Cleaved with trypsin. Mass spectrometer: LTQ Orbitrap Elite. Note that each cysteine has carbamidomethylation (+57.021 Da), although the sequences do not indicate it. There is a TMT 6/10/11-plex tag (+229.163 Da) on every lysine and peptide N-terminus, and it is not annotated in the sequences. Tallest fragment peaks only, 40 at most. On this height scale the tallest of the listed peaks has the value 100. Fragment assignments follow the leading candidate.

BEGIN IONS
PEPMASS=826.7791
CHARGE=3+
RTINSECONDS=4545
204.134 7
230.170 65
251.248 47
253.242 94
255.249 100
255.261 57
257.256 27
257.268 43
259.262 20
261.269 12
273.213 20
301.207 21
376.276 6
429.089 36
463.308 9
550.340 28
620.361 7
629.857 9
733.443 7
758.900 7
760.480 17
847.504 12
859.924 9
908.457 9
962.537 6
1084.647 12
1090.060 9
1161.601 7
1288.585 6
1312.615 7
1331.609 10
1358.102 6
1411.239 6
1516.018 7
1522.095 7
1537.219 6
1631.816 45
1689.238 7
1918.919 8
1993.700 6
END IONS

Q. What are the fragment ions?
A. {"whole tag": 230.170, "a1": 273.213, "b1": 301.207, "y1": 376.276, "y2": 463.308, "y3": 550.340, "b8^2": 629.857, "b10^2": 758.900, "y5": 760.480, "y6": 847.504, "b12^2": 859.924, "b13^2": 908.457, "y7": 962.537, "b6": 1084.647, "b11": 1631.816}

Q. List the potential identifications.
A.
* APAKEESSEEDSPISSK (99%)

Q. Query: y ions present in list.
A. y1, y2, y3, y5, y6 and y7.

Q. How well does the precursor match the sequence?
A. The expected m/z is 826.7775, making the error +2.0 ppm.